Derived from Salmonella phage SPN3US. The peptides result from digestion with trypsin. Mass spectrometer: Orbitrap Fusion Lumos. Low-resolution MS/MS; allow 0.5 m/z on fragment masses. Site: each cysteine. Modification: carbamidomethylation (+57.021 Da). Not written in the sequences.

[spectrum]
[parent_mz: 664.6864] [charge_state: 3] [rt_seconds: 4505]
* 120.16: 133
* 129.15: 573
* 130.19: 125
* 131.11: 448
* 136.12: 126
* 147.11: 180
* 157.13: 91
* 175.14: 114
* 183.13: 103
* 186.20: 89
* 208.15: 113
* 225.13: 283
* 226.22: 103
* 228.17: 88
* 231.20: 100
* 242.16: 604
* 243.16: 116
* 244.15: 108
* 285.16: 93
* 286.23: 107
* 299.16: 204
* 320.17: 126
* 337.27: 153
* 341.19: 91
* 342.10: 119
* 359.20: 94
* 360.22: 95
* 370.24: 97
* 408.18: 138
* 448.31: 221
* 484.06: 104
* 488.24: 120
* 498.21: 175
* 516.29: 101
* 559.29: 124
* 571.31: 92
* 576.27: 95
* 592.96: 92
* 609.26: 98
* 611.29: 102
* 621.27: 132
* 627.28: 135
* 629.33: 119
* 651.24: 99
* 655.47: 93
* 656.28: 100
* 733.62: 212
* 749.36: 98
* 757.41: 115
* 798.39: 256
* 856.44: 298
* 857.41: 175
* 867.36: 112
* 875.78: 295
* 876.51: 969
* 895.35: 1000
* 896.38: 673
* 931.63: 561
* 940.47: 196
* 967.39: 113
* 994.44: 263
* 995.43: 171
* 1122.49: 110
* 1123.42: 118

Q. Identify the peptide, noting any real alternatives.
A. IQGVETELKVPFNEAW(kyn)K
Reliability: 90%
Close rivals: none

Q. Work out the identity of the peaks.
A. y1 147.11; y2 337.27; y3 408.18; y5 651.24; y6 798.39; y7 895.35; y7 2+ 448.31; y8 994.44; y8 2+ 498.21; y12 2+ 733.62; y16 2+ 940.47; b2 242.16; b3 299.16; b7 757.41; y1-H2O 129.15; y2-NH3 320.17; b2-NH3 225.13; b6-NH3 611.29; immonium F 120.16; y7 M+1 896.38; y8 M+1 995.43

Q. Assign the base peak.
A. m/z 895.35 is labelled y7, which refers to the last 7 residues (PFNEAWK), charge 1+.

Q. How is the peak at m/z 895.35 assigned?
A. m/z: 895.35 | Ion: y7 | Description: the last 7 residues (PFNEAWK), charge 1+

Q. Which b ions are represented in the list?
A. b2, b3 and b7.

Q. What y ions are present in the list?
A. y1, y2, y3, y5, y6, y7, y8, y12 and y16.